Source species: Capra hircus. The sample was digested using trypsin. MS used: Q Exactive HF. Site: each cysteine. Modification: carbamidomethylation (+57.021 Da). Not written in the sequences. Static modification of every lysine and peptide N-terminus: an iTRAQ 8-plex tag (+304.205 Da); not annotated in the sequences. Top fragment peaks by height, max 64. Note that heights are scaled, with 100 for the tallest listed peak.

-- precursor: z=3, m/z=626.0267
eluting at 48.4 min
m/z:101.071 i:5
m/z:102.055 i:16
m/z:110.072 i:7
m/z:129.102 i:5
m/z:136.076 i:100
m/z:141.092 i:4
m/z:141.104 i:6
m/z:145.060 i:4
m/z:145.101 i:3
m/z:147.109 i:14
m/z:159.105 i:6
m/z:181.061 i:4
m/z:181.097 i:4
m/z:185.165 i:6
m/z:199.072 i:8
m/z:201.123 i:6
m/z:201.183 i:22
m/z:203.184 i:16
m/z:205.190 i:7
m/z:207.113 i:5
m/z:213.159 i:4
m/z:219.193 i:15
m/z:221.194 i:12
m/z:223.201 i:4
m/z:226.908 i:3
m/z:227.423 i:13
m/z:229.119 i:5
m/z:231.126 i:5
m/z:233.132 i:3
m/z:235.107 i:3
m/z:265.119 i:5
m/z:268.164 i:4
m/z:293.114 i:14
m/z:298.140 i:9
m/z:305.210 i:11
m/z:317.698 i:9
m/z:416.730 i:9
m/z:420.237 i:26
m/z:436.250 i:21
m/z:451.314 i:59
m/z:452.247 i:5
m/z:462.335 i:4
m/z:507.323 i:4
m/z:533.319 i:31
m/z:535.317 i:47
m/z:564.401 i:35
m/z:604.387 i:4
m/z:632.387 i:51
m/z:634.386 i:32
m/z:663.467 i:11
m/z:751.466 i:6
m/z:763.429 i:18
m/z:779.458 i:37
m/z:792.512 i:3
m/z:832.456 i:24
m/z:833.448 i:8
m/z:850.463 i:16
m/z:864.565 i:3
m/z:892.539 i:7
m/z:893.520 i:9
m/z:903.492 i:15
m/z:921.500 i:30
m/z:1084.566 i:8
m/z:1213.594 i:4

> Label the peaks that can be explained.
451.314 y1, 564.401 y2, 663.467 y3, 792.512 y4, 436.250 b1, 535.317 b2, 634.386 b3, 763.429 b4, 850.463 b5, 921.500 b6, 1084.566 b7, 1213.594 b8, 832.456 b5-H2O, 903.492 b6-H2O, 507.323 a2, 185.165 internal VI-CO, 201.123 internal VE-CO, 207.113 internal AY-CO, 213.159 internal VI, 229.119 internal VE, 235.107 internal AY, 265.119 internal YE-CO, 293.114 internal YE, 102.055 imm(E), 136.076 imm(Y), 305.210 whole tag

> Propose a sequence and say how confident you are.
MVVESAYEVIK (confident, 99%)

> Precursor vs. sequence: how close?
The m/z calculates to 626.0285, so the error is -2.9 ppm.

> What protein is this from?
L-lactate dehydrogenase (LDHB, A0A452E480), residues 234 to 244; it is shared, with other genes numbering 4.